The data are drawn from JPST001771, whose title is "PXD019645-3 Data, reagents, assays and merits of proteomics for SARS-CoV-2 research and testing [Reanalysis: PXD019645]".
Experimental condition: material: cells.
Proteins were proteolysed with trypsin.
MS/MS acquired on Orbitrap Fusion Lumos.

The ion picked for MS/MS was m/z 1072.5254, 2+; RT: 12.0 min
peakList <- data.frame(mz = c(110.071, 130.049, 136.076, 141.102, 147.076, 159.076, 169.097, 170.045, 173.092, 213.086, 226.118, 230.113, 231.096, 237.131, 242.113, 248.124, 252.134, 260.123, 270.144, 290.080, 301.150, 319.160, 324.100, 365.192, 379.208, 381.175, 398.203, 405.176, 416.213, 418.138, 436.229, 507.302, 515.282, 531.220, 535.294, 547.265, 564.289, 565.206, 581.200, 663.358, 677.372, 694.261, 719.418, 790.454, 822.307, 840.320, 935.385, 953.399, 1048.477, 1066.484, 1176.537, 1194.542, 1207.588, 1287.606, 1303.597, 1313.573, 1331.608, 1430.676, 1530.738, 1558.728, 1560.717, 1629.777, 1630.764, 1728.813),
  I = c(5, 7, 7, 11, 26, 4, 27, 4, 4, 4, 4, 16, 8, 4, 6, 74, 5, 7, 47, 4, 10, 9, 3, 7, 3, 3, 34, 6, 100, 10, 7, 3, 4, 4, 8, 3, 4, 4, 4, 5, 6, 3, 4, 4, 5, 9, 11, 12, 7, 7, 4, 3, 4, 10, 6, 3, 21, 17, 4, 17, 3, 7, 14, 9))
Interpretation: SATYC(cam)EQLLQHVQAVPATQ
Reliability: confident
Mods: carbamidomethylation on C5
Formula: C92H146N26O31S
Theoretical neutral mass: 2143.0368 Da
Error: -0.3 ppm
Residues whose order the peaks leave open: S1-A2, Y4-Q7
Annotated peaks: 416.213 [y4] | 248.124 [y2] | 270.144 [internal-PAT] | 398.203 [y4-H2O] | 169.097 [internal-PA] | 147.076 [y1] | 1331.608 [b11] | 1430.676 [b12] | 1558.728 [b13] | 230.113 [y2-H2O] | 953.399 [b8] | 141.102 [internal-PA-CO] | 935.385 [b8-H2O] | 418.138 [internal-C(cam)EQ] | 301.150 [y3-H2O] | 319.160 [y3] | 840.320 [b7] | 231.096 [y2-NH3] | 1066.484 [b9] | 1629.777 [b14] | 365.192 [internal-QHV] | 1048.477 [b9-H2O] | 136.076 [immonium Y] | 130.049 [y1-NH3] | 436.229 [internal-HVQA] | 260.123 [b3] | 242.113 [b3-H2O] | 405.176 [b4-H2O] | 252.134 [internal-PAT-H2O] | 822.307 [b7-H2O] | 110.071 [immonium H] | 515.282 [y5] | 290.080 [internal-C(cam)E] | 565.206 [b5-H2O] | 1176.537 [b10-H2O] | 581.200 [internal-YC(cam)EQ] | 173.092 [internal-AT] | 1530.738 [a13] | 159.076 [b2] | 531.220 [internal-C(cam)EQL] | 1194.542 [b10] | 324.100 [internal-YC(cam)] | 379.208 [internal-LQH]